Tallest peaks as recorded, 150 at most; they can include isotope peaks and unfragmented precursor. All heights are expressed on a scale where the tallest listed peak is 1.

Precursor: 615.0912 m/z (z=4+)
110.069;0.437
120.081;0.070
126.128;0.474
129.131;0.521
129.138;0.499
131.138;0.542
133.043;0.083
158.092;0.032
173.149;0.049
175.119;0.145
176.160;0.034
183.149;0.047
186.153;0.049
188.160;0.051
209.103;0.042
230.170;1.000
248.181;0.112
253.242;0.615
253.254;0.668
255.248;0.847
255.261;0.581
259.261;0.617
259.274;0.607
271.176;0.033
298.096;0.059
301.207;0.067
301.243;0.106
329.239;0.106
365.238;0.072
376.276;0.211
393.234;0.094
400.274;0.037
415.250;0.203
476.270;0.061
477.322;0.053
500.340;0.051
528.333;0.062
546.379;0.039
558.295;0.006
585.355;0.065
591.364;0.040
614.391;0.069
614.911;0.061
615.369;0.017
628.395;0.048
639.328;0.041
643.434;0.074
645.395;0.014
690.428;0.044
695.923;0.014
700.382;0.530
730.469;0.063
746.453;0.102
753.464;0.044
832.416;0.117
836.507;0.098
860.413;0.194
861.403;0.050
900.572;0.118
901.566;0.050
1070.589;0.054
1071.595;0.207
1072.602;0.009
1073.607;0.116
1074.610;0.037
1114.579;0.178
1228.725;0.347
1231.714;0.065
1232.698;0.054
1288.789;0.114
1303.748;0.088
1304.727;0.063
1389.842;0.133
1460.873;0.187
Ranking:
1. [TMT6plex]-ANIGDC[Carbamidomethyl]HATGQK[TMT6plex]PLTFLR | near certain, 99%
PTMs: a TMT 6/10/11-plex tag on the N-terminus, carbamidomethylation on C6 and a TMT 6/10/11-plex tag on K12; Monoisotopic mass: 2456.3364 Da; Precursor error: -0.3 ppm; Intensity explained: 44%; Bond coverage: 11 of 17; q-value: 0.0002; Precursor neutral mass: 2456.336 Da; Order not shown by the fragments: G10-K12, P13-L17
Peak identities:
110.069 imm H
120.081 imm F
126.128 tag reporter
129.131 tag reporter
129.138 tag reporter
131.138 tag reporter
133.043 imm C(cam)
158.092 y1-17
175.119 y1
230.170 cleaved tag
271.176 y2-17
301.207 b1
415.250 b2
500.340 a3
528.333 b3
585.355 b4
700.382 b5
746.453 y6
832.416 a6
860.413 b6
1288.789 y9
1389.842 y10
1460.873 y11

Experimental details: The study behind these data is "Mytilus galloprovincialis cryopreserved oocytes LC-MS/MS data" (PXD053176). The sample originates from Mytilus galloprovincialis. Experimental condition: material: oocytes; multiplexed conditions: seawater control, DMSO 1.5 M, ethylene glycol 1.5 M, each cryoprotectant with flash freezing or monitored slow freezing; fraction: 7. The protein sample was treated with trypsin for digestion. The spectra were recorded on LTQ Orbitrap Elite.